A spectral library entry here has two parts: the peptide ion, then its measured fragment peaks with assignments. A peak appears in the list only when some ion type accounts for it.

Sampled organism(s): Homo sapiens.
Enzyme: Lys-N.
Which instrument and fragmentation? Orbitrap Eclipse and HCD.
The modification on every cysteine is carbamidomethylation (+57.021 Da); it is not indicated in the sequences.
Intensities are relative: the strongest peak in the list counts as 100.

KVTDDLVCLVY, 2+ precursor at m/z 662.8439
[133.043, 52] "imm. C(cam)"
[136.075, 42] "imm. Y"
[182.081, 42] "y1"
[185.163, 11] "int. LV-CO"
[213.159, 7] "int. LV"
[246.127, 15] "int. CL-CO"
[274.123, 16] "int. CL"
[281.150, 17] "y2"
[373.189, 11] "int. LVC"
[386.215, 11] "b7^2"
[559.269, 11] "b5"
[644.360, 7] "a6"
[672.354, 48] "b6"
[743.425, 11] "a7"
[771.423, 100] "b7"
[903.454, 7] "a8"
[931.452, 95] "b8"
[1016.539, 25] "a9"
[1026.517, 9] "b9-H2O"
[1044.536, 73] "b9"
[1143.608, 13] "b10"
Probability: 99%

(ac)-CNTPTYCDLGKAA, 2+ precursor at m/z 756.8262
[136.076, 40] "imm. Y"
[175.054, 34] "a1"
[203.048, 94] "b1"
[317.091, 23] "b2"
[346.209, 20] "y4"
[390.142, 15] "a3"
[418.138, 36] "b3"
[459.290, 18] "y5"
[548.259, 18] "y10^2"
[637.228, 31] "int. PTYCD"
[734.352, 21] "y7"
[998.462, 19] "y9"
[1095.506, 100] "y10"
Probability: 99%

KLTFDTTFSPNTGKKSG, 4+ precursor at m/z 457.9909
[120.081, 85] "imm. F"
[185.092, 10] "int. SP"
[186.124, 6] "int. GK"
[207.112, 12] "int. FS-CO"
[212.104, 11] "int. PN"
[221.129, 24] "int. TF-CO"
[235.109, 10] "int. FS"
[249.123, 10] "int. TF"
[343.235, 11] "b3"
[346.189, 7] "y7^2"
[385.710, 6] "y8-H2O^2"
[386.208, 12] "y8-NH3^2"
[394.716, 100] "y8^2"
[429.228, 8] "y9-H2O^2"
[429.716, 6] "y9-NH3^2"
[438.233, 46] "y9^2"
[476.283, 10] "y5"
[490.308, 7] "b4"
[502.761, 9] "y10-H2O^2"
[511.765, 19] "y10^2"
[512.268, 25] "b9-H2O^2"
[562.285, 6] "y11^2"
[577.330, 16] "y6"
[605.327, 20] "b5"
[688.368, 17] "b6-H2O"
[691.373, 26] "y7"
[788.422, 28] "y8"
[807.429, 7] "b7"
[875.462, 17] "y9"
Probability: 99%

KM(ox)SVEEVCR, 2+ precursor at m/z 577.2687
[175.119, 12] "y1"
[212.139, 20] "b2-CH4SO"
[259.109, 5] "b2-NH3"
[276.135, 6] "b2"
[318.120, 6] "y2-NH3"
[335.150, 4] "y2"
[417.187, 3] "y3-NH3"
[434.216, 11] "y3"
[545.271, 64] "p-CH4SO^2"
[563.258, 16] "y4"
[568.262, 5] "p-H2O^2"
[568.757, 16] "p-NH3^2"
[692.304, 32] "y5"
[791.370, 19] "y6"
[860.386, 4] "y7-H2O"
[861.378, 4] "y7-NH3"
[878.400, 100] "y7"
[961.437, 60] "y8-CH4SO"
[1007.425, 3] "y8-H2O"
[1025.436, 23] "y8"
Probability: 99%